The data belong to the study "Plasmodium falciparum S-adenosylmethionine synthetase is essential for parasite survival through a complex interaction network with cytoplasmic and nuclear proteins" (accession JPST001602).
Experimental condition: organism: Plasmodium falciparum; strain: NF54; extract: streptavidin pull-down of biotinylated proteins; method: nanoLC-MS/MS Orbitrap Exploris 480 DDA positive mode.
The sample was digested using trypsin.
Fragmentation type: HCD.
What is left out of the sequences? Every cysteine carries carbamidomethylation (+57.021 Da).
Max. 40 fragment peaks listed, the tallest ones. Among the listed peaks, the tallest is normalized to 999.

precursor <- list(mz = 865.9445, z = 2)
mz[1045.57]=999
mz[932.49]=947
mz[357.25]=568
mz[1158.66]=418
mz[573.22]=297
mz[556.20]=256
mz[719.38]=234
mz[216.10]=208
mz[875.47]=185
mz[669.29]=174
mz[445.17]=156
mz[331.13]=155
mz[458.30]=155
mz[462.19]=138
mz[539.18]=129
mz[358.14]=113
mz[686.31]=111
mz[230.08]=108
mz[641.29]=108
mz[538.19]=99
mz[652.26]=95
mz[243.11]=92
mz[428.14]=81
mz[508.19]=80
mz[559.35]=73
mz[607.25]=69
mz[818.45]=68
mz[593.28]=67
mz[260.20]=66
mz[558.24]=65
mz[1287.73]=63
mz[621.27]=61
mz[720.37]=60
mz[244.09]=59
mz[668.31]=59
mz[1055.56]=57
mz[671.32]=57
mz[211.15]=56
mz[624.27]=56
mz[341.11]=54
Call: TNDNQILGGVCTTPLK
Probability correct: 0.99
Competing matches: -
PTMs: only the fixed ones | Elemental formula: C72H123N21O26S | Calculated mass: 1729.8669 Da | Mass error: +4.4 ppm | Matched intensity: 80% | Bonds covered: 13 of 15 | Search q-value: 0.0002 | Neutral mass: 1729.874 Da | Stretches of unproven order: T1-N2, L15-K16
Assigned peaks: int(PL) = 211.15; b2 = 216.10; int(ND) = 230.08; int(NQ) = 243.11; y2 = 260.20; b3 = 331.13; y3 = 357.25; int(DNQ) = 358.14; b4-17 = 428.14; b4 = 445.17; y4 = 458.30; b5-17 = 556.20; y5 = 559.35; b5 = 573.22; b6-17 = 669.29; b6 = 686.31; y6 = 719.38; y7 = 818.45; y8 = 875.47; y9 = 932.49; y10 = 1045.57; y11 = 1158.66